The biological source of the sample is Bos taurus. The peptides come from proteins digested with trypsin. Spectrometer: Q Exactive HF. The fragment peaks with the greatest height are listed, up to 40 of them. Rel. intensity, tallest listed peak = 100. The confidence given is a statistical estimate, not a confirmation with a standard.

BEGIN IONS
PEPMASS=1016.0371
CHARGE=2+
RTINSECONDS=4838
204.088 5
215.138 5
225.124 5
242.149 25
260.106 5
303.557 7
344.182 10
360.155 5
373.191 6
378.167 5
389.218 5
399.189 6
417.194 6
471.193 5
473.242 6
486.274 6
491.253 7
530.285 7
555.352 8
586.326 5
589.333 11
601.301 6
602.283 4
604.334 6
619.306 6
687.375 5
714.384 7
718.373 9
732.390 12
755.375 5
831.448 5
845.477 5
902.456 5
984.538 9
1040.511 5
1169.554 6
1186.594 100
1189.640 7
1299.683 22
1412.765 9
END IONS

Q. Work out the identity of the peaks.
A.
589.333	y5
718.373	y6
831.448	y7
1186.594	y10
1299.683	y11
1412.765	y12
242.149	b2
389.218	b3
619.306	b5
732.390	b6
845.477	b7
1169.554	y10-NH3
225.124	b2-NH3
473.242	b4-NH3
601.301	b5-H2O
602.283	b5-NH3
714.384	b6-H2O
344.182	internal-TEL
360.155	internal-FTE-H2O
378.167	internal-FTE
491.253	internal-FTEL

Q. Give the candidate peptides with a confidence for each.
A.
  LQFTELLPEEIESNLQK, probability 99%

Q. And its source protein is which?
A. Complex I assembly factor TIMMDC1, mitochondrial (TIMMDC1, Q0II32), residues 240 to 256.

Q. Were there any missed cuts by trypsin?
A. Missed sites: 0.

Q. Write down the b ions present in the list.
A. b2, b3, b5, b6 and b7.

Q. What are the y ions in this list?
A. y5, y6, y7, y10, y11 and y12.